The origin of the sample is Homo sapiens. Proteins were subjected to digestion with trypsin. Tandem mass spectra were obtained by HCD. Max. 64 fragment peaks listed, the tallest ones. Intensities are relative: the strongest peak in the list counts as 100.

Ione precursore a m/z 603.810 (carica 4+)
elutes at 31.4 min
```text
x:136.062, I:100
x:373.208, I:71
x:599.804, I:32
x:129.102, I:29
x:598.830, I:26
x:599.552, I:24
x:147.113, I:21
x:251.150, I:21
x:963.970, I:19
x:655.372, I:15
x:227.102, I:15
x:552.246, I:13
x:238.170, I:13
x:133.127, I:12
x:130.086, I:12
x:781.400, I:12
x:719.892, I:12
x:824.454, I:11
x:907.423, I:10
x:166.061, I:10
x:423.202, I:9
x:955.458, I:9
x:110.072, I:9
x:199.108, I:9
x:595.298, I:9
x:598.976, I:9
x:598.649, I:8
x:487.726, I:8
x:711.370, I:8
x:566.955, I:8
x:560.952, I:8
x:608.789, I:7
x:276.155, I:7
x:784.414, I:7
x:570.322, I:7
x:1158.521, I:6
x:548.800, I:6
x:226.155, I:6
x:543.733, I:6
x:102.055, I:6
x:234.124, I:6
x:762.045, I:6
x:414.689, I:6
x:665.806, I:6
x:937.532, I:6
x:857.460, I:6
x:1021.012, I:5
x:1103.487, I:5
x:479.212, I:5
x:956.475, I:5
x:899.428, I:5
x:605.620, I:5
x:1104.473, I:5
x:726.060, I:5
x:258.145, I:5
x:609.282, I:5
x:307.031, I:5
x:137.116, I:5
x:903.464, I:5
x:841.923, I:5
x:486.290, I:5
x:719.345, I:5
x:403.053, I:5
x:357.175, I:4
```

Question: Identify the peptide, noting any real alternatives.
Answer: KKKDDDDEEIGGPKEELIPEK (99%)

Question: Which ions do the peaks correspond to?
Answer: {"y1": 147.113, "y2": 276.155, "y3": 373.208, "y4": 486.290, "y7": 857.460, "y10++": 570.322, "y11++": 598.830, "y12++": 655.372, "y13++": 719.892, "y14++": 784.414, "y15++": 841.923, "y19+++": 719.345, "y20+++": 762.045, "b2++": 129.102, "b7++": 423.202, "b8++": 487.726, "b9": 1103.487, "b9++": 552.246, "b10++": 608.789, "b12++": 665.806, "b16++": 907.423, "b17++": 963.970, "y1-NH3": 130.086, "y2-H2O": 258.145, "b6-NH3++": 357.175, "b7-NH3++": 414.689, "b8-NH3++": 479.212, "b9-NH3++": 543.733, "b17-NH3++": 955.458, "p-NH3++++": 599.552, "PE-CO internal": 199.108, "PK internal": 226.155, "PE internal": 227.102, "imm E": 102.055, "p-NH3++++ 13C": 599.804}

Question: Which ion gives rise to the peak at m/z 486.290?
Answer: The ion at m/z 486.290 is y4, corresponding to the last 4 residues (IPEK), charge 1+.